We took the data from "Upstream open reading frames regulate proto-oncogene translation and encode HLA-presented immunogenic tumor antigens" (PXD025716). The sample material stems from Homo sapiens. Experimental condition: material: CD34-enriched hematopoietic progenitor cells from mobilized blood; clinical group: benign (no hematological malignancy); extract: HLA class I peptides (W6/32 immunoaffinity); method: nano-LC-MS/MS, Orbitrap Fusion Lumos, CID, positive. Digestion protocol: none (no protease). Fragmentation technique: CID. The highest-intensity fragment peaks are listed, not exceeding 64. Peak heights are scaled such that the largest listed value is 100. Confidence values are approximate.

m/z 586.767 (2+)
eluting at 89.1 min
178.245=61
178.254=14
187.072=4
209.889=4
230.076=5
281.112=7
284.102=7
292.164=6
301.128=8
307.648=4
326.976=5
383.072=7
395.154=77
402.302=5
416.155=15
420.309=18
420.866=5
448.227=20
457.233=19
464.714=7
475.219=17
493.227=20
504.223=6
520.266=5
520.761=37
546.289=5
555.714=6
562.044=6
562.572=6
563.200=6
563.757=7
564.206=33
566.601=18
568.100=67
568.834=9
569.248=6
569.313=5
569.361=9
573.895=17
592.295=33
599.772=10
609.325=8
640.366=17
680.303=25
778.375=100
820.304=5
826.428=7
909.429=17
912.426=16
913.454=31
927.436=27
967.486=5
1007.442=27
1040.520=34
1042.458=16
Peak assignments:
- 281.112: y2
- 395.154: y3
- 680.303: y5
- 493.227: b4
- 592.295: b5
- 778.375: b6
- 1007.442: b8
- 564.206: y4-NH3
- 475.219: b4-H2O
- 416.155: int. WND
Top candidate: TYVEVWNDF (firm, 99%)
PTMs: none; Calculated monoisotopic mass: 1171.5186 Da; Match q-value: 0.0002; Protein match: R3H domain-containing protein 4 (R3HDM4, Q96D70); Position in protein: 114-122; Organism: Homo sapiens; Stretches of unproven order: T1-E4